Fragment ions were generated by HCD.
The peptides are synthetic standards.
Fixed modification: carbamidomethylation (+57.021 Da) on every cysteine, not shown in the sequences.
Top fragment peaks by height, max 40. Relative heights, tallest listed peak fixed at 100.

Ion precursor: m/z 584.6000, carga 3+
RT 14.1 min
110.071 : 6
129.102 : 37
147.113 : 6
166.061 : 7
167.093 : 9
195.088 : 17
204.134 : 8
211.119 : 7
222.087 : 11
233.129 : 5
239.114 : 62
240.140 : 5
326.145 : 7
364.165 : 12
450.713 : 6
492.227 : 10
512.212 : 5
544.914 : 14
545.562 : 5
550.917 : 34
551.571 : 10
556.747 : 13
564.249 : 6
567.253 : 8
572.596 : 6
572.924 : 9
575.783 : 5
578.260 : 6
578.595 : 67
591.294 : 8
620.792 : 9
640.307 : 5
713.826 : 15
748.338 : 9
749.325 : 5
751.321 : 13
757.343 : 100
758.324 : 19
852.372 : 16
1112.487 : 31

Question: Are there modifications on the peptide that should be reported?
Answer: No modifications to list.

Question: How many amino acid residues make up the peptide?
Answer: It contains 15 residues.

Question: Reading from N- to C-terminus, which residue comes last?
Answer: Lysine, written K.

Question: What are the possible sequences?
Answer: THSGEKPYTCVQCGK [very strong]

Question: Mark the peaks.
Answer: 110.071 [imm(H)]; 129.102 [y1-H2O]; 147.113 [y1]; 204.134 [y2]; 211.119 [a2]; 239.114 [b2]; 326.145 [b3]; 364.165 [y3]; 450.713 [b8++]; 492.227 [y4]; 512.212 [b5]; 550.917 [y14+++]; 556.747 [y9++]; 578.595 [prec-H2O+++]; 591.294 [y5]; 620.792 [y10++]; 640.307 [b6]; 713.826 [y12++]; 748.338 [y13-H2O++]; 749.325 [int. PYTCVQ]; 751.321 [y6]; 757.343 [y13++]; 852.372 [y7]; 1112.487 [y9]